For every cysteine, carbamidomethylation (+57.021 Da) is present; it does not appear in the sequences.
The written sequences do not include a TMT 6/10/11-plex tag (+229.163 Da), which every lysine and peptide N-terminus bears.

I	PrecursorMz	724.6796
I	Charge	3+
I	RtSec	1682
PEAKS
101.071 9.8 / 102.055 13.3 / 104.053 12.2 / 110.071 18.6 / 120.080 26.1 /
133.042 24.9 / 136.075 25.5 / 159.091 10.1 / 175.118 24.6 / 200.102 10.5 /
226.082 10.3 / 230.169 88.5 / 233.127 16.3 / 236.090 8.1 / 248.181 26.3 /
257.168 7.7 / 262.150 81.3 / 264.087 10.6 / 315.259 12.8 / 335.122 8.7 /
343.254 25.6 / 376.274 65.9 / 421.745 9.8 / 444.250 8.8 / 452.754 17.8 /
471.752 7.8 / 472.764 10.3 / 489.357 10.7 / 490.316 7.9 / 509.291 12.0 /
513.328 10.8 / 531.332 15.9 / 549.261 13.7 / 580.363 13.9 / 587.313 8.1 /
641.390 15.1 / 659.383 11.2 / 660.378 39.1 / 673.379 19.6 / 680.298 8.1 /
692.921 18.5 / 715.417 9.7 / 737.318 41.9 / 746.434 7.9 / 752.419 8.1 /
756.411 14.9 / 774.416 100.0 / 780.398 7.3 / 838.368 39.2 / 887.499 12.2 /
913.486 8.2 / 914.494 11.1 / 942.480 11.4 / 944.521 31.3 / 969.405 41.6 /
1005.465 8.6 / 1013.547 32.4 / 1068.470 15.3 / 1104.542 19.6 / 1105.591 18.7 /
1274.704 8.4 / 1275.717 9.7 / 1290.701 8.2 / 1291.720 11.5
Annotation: 175.118 = y1, 262.150 = y2, 549.261 = y5, 680.298 = y6, 737.318 = y7, 838.368 = y8, 969.405 = y9, 1068.470 = y10, 531.332 = b3, 660.378 = b4, 774.416 = b5, 887.499 = b6, 944.521 = b7, 1104.542 = b8, 756.411 = b5-H2O, 102.055 = immonium E, 104.053 = immonium M, 133.042 = immonium C(cam), 230.169 = tag ion
Proposed peptide: SITENIGCVMTGMTADSR
Probability: 99%
Mods: only the fixed ones; Calculated mass: 2171.0224 Da; Precursor mass error: -2.5 ppm; Cleavages seen: 13 of 17; Protein: Proteasome subunit alpha type (PSMA6, A0A8V0XRD5); Protein positions: 71-88; Neutral mass: 2171.017 Da

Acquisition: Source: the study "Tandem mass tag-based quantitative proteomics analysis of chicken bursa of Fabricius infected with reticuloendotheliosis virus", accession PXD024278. Sample organism: Gallus gallus. Sample details: strain: specific-pathogen-free chicken; material: bursa of Fabricius; fraction: 5. Protein digestion was performed with trypsin. MS instrument: Q Exactive Plus | fragmentation: HCD.